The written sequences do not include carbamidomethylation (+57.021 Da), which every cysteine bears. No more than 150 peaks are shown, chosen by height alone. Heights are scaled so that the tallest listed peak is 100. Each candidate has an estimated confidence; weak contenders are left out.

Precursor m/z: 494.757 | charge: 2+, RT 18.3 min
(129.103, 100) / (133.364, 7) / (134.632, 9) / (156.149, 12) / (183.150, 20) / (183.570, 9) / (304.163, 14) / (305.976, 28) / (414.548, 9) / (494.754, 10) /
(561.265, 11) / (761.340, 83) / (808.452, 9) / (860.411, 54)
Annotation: 304.163 is y2 +ER | 561.265 is y4 +QE | 761.340 is y6 +AE | 860.411 is y7 +V | 494.754 is parent++
Best match: KVAEQEER
Match confidence: 0.99
Runners-up: none
Elemental formula: C40H69N13O16 | Theoretical neutral mass: 987.4985 Da | Explained intensity: 46% | Cleavages seen: 4 of 7 | Taxon: Homo sapiens | Neutral mass: 987.499 Da | Residues whose order the peaks leave open: A3-E4, Q5-E6, E7-R8

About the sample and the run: The sample derives from Homo sapiens. Conditions of this sample: run type: fraction series; material: kidney cortex biopsy, pooled; fraction: gel slice 08. Digestion of the proteins employed trypsin. Instrument for these spectra: Q Exactive HF.